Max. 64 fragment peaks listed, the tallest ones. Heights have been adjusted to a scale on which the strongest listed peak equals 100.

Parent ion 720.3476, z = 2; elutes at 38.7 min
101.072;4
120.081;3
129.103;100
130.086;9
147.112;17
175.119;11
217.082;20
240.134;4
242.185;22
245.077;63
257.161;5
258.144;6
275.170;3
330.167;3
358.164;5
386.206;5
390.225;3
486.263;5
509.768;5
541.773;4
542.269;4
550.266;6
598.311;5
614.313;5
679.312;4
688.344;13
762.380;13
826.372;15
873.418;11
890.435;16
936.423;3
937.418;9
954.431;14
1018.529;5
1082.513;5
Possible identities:
- DELKQFEM(ox)QQK (0.99)
Mods: oxidation on M8 | Chemical formula: C61H98N16O22S | Explained intensity: 92% | Bonds covered: 8 of 10 | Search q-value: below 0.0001 | Source protein: Polysaccharide biosynthesis protein CapD (Pden_0093, A1AY66) | Position in protein: 39-49 | Organism: Paracoccus denitrificans | Precursor neutral mass: 1438.681 Da | Order not fixed by the main ion series: D1-E2, M8-Q9
Explained peaks: {"Imm-Q": 101.072, "Imm-F": 120.081, "y1-H2O": 129.103, "y1-NH3": 130.086, "y1": 147.112, "a2": 217.082, "internal-LK": 242.185, "b2": 245.077, "y2-H2O": 257.161, "y2-NH3": 258.144, "y2": 275.170, "a3": 330.167, "b3": 358.164, "y3-NH3": 386.206, "b4": 486.263, "y8-CH4SO++": 509.768, "y8++": 541.773, "y4": 550.266, "y9++": 598.311, "b5": 614.313, "y5": 679.312, "precursor-CH4SO++": 688.344, "y6-CH4SO": 762.380, "y6": 826.372, "b7": 890.435, "y7-H2O": 936.423, "y7-NH3": 937.418, "y7": 954.431, "y8-CH4SO": 1018.529, "y8": 1082.513}

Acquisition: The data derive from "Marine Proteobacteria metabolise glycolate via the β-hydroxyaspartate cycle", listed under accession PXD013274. The sample was taken from Paracoccus denitrificans PD1222. Sample details: strain: PD1222; material: cells; time: mid-exponential phase; extract: SDS lysate, tryptic peptides (SP3). Digestion: trypsin. The peptides were measured on Q Exactive.